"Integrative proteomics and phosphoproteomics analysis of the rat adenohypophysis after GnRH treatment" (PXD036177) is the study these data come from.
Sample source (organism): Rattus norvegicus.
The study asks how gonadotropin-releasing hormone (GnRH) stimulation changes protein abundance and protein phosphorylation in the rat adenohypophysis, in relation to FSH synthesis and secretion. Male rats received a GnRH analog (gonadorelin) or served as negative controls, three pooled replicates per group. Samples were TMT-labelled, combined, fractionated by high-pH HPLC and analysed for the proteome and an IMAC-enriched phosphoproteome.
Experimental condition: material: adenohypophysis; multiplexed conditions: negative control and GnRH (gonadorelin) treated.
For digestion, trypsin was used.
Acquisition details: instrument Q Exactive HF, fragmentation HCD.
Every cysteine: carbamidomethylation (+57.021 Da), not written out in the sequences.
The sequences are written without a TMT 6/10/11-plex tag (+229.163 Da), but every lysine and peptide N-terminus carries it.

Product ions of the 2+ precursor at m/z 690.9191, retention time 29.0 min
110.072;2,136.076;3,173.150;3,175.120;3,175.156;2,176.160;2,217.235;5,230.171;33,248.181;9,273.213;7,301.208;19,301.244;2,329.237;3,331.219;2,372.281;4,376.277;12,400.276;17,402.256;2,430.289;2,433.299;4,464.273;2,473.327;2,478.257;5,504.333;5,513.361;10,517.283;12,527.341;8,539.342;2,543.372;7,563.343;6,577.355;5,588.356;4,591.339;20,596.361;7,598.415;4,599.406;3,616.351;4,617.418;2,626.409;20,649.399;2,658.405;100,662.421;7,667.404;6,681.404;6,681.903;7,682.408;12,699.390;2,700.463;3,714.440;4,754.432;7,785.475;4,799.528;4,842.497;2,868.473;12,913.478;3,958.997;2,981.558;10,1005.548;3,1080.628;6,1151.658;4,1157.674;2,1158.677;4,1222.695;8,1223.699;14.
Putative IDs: {"AVINSAGYK": "near certain, 99%"}
Modified residues: only the fixed ones
Formula: C57[13C]8H107N13[15N]2O17
Monoisotopic mass: 1379.8178 Da
Precursor error: +4.2 ppm
Explained intensity: 35%
Bond coverage: 8 of 8
Protein's organism: Rattus norvegicus
Assigned peaks:
* 376.277 = y1
* 539.342 = y2
* 596.361 = y3
* 667.404 = y4
* 754.432 = y5
* 868.473 = y6
* 981.558 = y7
* 1080.628 = y8
* 301.208 = b1
* 400.276 = b2
* 513.361 = b3
* 714.440 = b5
* 785.475 = b6
* 842.497 = b7
* 273.213 = a1
* 372.281 = a2
* 682.408 = parent-NH3++
* 136.076 = Imm-Y
* 230.171 = whole tag
Likely also present: ATDVM[Oxidation]IAGK, 2+, precursor 690.40. Ions: b2 402.256, y2 433.299, y3 504.333, b3 517.283, b4 616.351, y4 617.418